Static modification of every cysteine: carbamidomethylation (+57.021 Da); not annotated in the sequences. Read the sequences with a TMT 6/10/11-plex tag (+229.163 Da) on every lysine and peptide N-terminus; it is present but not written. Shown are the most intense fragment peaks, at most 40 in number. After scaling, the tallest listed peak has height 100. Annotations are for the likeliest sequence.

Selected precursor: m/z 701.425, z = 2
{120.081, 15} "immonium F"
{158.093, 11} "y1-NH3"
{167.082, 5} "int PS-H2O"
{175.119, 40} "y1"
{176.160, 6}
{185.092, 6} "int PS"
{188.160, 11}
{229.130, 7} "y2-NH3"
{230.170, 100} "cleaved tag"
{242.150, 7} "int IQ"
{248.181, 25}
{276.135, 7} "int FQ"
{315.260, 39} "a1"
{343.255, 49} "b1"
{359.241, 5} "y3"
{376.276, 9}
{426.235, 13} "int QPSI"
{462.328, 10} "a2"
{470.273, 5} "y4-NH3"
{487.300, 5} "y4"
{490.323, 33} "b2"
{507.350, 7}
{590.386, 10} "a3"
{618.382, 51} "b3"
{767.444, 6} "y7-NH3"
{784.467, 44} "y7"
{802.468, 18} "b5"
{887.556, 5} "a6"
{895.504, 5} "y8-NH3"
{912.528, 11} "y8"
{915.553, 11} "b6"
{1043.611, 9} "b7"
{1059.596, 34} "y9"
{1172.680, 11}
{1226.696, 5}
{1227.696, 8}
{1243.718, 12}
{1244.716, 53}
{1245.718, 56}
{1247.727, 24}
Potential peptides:
#1 LFQPSIQLAR (confidence 99%)
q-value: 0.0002

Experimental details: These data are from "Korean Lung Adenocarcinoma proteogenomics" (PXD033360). Material from Homo sapiens was analysed. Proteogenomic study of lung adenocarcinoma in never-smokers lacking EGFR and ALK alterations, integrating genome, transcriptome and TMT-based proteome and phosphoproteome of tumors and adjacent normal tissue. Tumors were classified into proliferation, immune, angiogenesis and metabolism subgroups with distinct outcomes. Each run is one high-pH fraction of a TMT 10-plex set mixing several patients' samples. Proteolysis: trypsin. Instrument = Q Exactive; fragmentation = HCD.